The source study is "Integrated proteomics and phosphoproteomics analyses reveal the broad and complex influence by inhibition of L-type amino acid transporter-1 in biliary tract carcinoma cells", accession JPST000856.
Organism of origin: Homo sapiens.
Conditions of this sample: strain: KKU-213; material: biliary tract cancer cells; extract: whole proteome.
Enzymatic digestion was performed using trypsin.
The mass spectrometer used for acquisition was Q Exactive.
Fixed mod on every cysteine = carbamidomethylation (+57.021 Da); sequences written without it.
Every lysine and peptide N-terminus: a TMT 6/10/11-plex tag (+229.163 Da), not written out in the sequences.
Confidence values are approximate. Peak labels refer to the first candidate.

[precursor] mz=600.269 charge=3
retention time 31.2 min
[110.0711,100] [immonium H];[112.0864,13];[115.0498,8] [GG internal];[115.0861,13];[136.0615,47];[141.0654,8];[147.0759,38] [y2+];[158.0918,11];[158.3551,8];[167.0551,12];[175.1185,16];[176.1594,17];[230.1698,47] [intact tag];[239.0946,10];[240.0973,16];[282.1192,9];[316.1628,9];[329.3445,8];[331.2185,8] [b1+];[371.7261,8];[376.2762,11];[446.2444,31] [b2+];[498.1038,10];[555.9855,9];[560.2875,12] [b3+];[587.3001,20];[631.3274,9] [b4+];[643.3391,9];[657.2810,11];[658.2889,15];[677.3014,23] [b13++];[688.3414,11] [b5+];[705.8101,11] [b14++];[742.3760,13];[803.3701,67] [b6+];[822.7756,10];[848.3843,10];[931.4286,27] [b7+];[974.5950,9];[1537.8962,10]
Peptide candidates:
#1 TDNAGDQHGGGGGGGGGAGA - 99%
Modifications: only the fixed ones; Formula: C66[13C]4H108N25[15N]O30; Matched intensity: 53%; Bond coverage: 10 of 19; Taxon: Homo sapiens; Measured neutral mass: 1797.785 Da; Cleavage: one end was not made by the enzyme